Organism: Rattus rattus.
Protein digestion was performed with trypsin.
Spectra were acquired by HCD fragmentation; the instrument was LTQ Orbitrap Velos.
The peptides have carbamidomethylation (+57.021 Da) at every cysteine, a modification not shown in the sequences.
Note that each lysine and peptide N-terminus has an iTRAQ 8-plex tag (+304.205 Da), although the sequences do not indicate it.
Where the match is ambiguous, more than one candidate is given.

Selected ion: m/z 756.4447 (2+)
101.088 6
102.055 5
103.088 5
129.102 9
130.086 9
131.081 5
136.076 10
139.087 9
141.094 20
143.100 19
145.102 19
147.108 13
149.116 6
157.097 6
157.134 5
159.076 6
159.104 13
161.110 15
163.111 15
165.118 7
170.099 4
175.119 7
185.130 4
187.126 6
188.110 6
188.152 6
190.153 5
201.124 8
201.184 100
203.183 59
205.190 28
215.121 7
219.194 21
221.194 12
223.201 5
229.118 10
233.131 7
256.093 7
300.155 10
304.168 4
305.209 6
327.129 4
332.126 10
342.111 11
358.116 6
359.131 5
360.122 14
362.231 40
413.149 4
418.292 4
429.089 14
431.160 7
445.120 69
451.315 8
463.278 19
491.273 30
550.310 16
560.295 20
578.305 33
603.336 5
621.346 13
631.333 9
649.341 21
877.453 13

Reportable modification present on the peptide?
Modifications to report: none.

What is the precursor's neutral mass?
1510.875 Da; that is (m/z − 1.00728) times 2.

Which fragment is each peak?
102.06,immonium E
300.16,int. ALD
305.21,tag ion
362.23,b(1)
451.32,y(1)
463.28,a(2)
491.27,b(2)
550.31,a(3)
560.30,b(3)-H2O
578.31,b(3)
621.35,a(4)
631.33,b(4)-H2O
649.34,b(4)
877.45,b(6)

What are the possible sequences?
GESALDLAK (prob. 0.99)